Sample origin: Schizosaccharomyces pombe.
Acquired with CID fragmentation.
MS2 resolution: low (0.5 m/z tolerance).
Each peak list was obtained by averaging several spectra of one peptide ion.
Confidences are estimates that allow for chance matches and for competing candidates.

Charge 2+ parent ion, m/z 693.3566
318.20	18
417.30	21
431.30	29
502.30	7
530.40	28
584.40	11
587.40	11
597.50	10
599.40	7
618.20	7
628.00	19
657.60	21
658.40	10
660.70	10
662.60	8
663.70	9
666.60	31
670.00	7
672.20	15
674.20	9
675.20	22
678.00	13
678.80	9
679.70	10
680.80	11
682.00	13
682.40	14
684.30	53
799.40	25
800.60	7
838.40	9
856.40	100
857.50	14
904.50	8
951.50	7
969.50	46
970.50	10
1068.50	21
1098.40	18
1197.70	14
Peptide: AFVVIGDSDGHVGL
Confidence: 99%
PTMs: none | Calculated monoisotopic mass: 1384.6987 Da | Species: Schizosaccharomyces pombe
Fragment ions: 856.40: y(9)+; 969.50: y(10)+; 530.40: b(5)+; 799.40: y(8)+; 417.30: b(4)+; 1068.50: y(11)+; 628.00: b(13)++; 318.20: b(3)+; 1197.70: b(12)+; 857.50: y(9)+ isotope; 587.40: b(6)+; 584.40: y(12)++; 970.50: y(10)+ isotope; 838.40: y(9)-H2O+; 904.50: b(9)+; 502.30: a(5)+; 951.50: y(10)-H2O+; 800.60: y(8)+ isotope; 599.40: b(12)++